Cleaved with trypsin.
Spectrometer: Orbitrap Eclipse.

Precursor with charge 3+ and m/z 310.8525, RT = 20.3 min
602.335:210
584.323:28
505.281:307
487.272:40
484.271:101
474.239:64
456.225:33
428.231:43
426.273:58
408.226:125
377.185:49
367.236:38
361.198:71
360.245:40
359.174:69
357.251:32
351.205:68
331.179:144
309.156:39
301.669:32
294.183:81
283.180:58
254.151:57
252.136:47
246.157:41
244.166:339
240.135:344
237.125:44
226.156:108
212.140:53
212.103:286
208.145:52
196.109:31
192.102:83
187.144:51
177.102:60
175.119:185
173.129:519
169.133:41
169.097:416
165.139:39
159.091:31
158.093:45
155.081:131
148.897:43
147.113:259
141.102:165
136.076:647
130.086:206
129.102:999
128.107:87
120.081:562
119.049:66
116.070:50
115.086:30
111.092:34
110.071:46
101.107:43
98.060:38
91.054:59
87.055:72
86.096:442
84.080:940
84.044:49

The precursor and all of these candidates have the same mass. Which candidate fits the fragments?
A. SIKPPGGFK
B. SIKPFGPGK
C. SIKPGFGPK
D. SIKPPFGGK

A
Matched fragment ions of the b and y series: 8 for A, 5 for B, 6 for C and 6 for D.

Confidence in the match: 0.99
Explained peaks:
* 84.080 = imm(K-NH3)
* 86.096 = imm(L/I)
* 101.107 = imm(K)
* 120.081 = imm(F)
* 129.102 = y1-H2O
* 130.086 = y1-NH3
* 147.113 = y1
* 173.129 = a2
* 212.103 = int(PGG)
* 252.136 = int(PPG)
* 294.183 = y2
* 301.669 = y6^2
* 309.156 = int(PPGG)
* 351.205 = y3
* 359.174 = int(PGGF)
* 408.226 = y4
* 426.273 = b4
* 456.225 = int(PPGGF)
* 505.281 = y5
* 602.335 = y6